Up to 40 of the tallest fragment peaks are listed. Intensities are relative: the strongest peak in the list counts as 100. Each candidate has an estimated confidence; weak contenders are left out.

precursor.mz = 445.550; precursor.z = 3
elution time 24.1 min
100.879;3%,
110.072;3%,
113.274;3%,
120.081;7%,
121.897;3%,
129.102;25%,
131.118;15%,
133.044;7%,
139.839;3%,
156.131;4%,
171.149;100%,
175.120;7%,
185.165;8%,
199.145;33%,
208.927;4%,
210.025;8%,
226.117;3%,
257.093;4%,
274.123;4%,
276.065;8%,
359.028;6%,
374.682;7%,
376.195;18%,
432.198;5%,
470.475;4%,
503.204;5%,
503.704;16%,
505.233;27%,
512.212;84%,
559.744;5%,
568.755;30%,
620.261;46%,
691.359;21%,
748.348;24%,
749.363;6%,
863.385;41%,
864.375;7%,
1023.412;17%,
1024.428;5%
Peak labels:
175.120 y1
376.195 y4
505.233 y5
620.261 y6
748.348 y7
374.682 y7++
863.385 y8
432.198 y8++
1023.412 y9
512.212 y9++
568.755 y10++
199.145 b2
503.204 y9-H2O++
503.704 y9-NH3++
559.744 y10-H2O++
171.149 a2
274.123 internal IC(cam)
276.065 internal C(cam)D
133.044 Imm-C(cam)
Peptide matches: {"VVIC(cam)DKDESGGR": "99%"}
Modified residues: carbamidomethylation on C4
Formula: C53H91N17O21S
Monoisotopic mass: 1333.6296 Da
Intensity explained: 77%
Taxon: Homo sapiens
Precursor neutral mass: 1333.628 Da

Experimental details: Species: Homo sapiens. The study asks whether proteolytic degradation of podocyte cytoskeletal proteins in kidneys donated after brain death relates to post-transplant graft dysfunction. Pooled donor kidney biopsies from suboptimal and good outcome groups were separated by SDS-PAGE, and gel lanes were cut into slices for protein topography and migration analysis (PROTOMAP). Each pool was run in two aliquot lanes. The sample: run type: fraction series; material: kidney cortex biopsy, pooled; fraction: gel slice 18. Enzyme used for proteolysis: trypsin. The mass spectrometer used for acquisition was Q Exactive HF.